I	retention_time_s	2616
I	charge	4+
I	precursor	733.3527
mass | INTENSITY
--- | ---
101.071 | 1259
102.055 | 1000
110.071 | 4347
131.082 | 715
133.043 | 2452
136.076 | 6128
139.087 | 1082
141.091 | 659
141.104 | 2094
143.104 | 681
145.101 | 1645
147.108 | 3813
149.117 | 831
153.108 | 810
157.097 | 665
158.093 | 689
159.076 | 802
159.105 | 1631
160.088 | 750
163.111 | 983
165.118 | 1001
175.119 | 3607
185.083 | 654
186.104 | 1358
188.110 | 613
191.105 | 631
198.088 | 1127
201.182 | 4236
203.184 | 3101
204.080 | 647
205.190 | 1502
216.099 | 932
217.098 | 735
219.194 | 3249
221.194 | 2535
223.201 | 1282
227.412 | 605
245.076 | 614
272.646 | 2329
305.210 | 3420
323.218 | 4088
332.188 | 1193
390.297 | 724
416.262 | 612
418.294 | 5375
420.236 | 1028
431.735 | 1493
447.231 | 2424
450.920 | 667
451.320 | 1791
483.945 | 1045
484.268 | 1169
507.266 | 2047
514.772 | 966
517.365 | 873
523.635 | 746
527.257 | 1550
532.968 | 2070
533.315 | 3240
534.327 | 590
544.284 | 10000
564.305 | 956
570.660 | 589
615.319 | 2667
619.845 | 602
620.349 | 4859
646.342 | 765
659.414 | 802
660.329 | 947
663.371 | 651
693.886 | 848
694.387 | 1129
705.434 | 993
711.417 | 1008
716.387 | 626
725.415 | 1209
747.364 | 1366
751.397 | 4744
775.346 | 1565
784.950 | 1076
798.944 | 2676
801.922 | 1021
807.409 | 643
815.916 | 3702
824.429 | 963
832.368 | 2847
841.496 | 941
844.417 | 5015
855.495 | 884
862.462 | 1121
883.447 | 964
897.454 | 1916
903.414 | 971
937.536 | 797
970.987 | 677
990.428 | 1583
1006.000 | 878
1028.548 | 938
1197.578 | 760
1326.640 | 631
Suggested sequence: [iTRAQ8plex]-IN[Deamidated]NC[Carbamidomethyl]K[iTRAQ8plex]FDEYFSAGC[Carbamidomethyl]APGSQR, 0.90 or [iTRAQ8plex]-INN[Deamidated]C[Carbamidomethyl]K[iTRAQ8plex]FDEYFSAGC[Carbamidomethyl]APGSQR, 0.10
The peaks do not settle the modification site.
Mods: an iTRAQ 8-plex tag on the N-terminus, deamidation on N2, carbamidomethylation on C4, an iTRAQ 8-plex tag on K5 and carbamidomethylation on C14 | Calculated mass: 2929.3948 Da | Precursor error: -4.5 ppm | Bonds covered: 16 of 19 | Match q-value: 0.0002 | Precursor neutral mass: 2929.382 Da
Marked peaks (best match):
- 101.071: immonium Q
- 102.055: immonium E
- 133.043: immonium C(cam)
- 136.076: immonium Y
- 158.093: y1-NH3
- 175.119: y1
- 198.088: internal SAG-H2O
- 216.099: internal SAG
- 272.646: y5^2
- 305.210: whole tag
- 390.297: a1
- 418.294: b1
- 447.231: y4
- 527.257: y5-NH3
- 533.315: b2
- 544.284: y5
- 615.319: y6
- 620.349: b5^2
- 693.886: b6^2
- 694.387: b6^2 13C
- 751.397: b7^2
- 775.346: y7
- 807.409: b4
- 815.916: b8^2
- 832.368: y8
- 897.454: b9^2
- 903.414: y9
- 970.987: b10^2
- 990.428: y10
- 1006.000: b11-NH3^2

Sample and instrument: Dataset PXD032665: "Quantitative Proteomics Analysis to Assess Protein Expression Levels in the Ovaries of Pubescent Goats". Organism of origin: Capra hircus. The sample: strain: Anhui white goat; material: ovary; itraq mix: prepubertal and pubertal ovaries. The proteins underwent trypsin digestion. Note that the instrument was Q Exactive HF.